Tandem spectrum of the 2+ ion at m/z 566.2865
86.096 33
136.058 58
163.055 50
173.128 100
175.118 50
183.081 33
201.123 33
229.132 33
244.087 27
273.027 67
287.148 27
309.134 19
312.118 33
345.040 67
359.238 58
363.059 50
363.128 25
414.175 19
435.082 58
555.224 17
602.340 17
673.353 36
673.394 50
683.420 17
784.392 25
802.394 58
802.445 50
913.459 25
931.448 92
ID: SLEEAQDIAR (confident)
Modified residues: none; Formula: C46H78N14O19; Theoretical neutral mass: 1130.5568 Da; Error: +1.5 ppm; Matched intensity: 42%; Bond coverage: 5 of 9; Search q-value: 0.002; Observed mass: 1130.558 Da; Termini: one end was not made by the enzyme
Explained peaks: 175.12 is y1; 359.24 is y3; 673.35 is y6; 802.39 is y7; 931.45 is y8; 201.12 is b2; 229.13 is y2-17; 784.39 is y7-18; 173.13 is a2; 86.10 is immonium L/I

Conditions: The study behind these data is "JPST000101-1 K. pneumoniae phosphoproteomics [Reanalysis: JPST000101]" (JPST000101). Taxon: Klebsiella pneumoniae. Conditions of this sample: extract: phosphopeptide enrichment. Digestion of the proteins employed trypsin. Instrument = TripleTOF 5600.